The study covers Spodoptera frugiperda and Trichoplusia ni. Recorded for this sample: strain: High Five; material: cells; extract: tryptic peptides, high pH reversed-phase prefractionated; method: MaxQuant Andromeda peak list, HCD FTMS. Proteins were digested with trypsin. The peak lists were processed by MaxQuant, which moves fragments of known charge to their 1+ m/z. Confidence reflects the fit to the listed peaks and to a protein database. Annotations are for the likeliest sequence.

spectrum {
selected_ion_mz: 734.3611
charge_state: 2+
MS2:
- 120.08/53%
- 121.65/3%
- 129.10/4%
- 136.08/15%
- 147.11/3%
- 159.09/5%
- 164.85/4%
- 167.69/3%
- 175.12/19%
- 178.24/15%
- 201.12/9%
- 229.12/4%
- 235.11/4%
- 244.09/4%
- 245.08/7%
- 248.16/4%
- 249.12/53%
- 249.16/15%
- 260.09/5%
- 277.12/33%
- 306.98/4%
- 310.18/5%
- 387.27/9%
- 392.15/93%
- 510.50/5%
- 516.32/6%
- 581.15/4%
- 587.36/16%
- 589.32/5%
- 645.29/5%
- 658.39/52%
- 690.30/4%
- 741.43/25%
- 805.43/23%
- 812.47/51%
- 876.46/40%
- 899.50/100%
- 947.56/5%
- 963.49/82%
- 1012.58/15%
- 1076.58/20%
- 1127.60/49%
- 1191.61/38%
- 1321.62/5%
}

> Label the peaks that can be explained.
  120.08 imm(F)
  175.12 y1
  201.12 LS internal
  245.08 ED internal
  249.12 a2
  277.12 b2
  387.27 y3
  392.15 b3
  516.32 y4
  587.36 y5
  645.29 b6-H2O
  658.39 y6
  741.43 y7-CH4SO
  805.43 y7
  812.47 y8-CH4SO
  876.46 y8
  899.50 y9-CH4SO
  963.49 y9
  1012.58 y10-CH4SO
  1076.58 y10
  1127.60 y11-CH4SO
  1191.61 y11

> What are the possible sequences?
FEDLSAM[Oxidation]AAELVR 99%

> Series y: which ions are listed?
y1, y3, y4, y5, y6, y7, y8, y9, y10 and y11.

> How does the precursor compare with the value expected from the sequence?
The theoretical m/z is 734.3610, which gives an error of +0.1 ppm.

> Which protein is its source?
Spectrin beta chain, non-erythrocytic 1 (LOC118278469, A0A9R0E5Y1, Spodoptera frugiperda), residues 490 to 502 (not unique: other genes encoding it, 1).